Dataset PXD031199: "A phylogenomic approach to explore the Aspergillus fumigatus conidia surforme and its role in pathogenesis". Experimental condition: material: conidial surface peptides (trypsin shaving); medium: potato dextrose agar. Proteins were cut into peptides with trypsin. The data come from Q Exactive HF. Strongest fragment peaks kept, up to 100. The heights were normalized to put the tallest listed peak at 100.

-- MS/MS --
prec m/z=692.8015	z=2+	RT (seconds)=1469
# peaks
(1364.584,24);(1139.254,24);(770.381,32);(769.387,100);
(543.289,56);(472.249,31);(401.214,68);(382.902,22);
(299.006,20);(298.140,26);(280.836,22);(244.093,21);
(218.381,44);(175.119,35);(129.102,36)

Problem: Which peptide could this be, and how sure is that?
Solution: QDEQDPEAAPER (0.99)

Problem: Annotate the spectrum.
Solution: 175.119 y1 | 401.214 y3 | 472.249 y4 | 543.289 y5 | 769.387 y7 | 244.093 b2 | 298.140 PEA internal

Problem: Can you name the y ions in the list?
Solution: y1, y3, y4, y5 and y7.

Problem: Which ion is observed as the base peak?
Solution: m/z 769.387 is y7: the last 7 residues (PEAAPER), charge 1+.